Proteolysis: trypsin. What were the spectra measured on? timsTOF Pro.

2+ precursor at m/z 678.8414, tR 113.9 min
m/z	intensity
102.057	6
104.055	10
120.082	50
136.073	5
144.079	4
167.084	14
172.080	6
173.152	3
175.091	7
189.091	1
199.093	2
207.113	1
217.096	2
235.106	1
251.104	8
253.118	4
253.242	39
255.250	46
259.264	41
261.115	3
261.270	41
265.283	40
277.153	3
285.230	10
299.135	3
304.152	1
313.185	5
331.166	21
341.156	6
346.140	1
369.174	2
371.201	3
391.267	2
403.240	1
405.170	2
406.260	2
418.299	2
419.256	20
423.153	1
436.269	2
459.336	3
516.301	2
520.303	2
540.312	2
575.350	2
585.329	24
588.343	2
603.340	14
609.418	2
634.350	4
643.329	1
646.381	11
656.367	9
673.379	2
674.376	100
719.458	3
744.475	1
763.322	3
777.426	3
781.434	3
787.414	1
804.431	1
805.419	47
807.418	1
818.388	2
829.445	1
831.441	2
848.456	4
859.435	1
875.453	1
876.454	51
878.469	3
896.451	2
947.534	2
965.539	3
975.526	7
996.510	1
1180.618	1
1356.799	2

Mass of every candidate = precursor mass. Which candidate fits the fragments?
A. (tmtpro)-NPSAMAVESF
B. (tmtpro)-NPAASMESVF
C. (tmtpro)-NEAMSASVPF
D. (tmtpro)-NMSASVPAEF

The answer is A, (tmtpro)-NPSAMAVESF. Counting the matched b and y ions gives 7 for A, 3 for B, 1 for C and 1 for D.

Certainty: 99%
Fragment assignments: 253.12 (y2), 419.26 (b1), 603.34 (b3), 674.38 (b4), 805.42 (b5), 876.45 (b6), 975.53 (b7), 235.11 (y2-H2O), 585.33 (b3-H2O), 656.37 (b4-H2O), 787.41 (b5-H2O), 859.44 (b6-NH3), 391.27 (a1), 575.35 (a3), 646.38 (a4), 777.43 (a5), 848.46 (a6), 104.06 (imm M), 120.08 (imm F)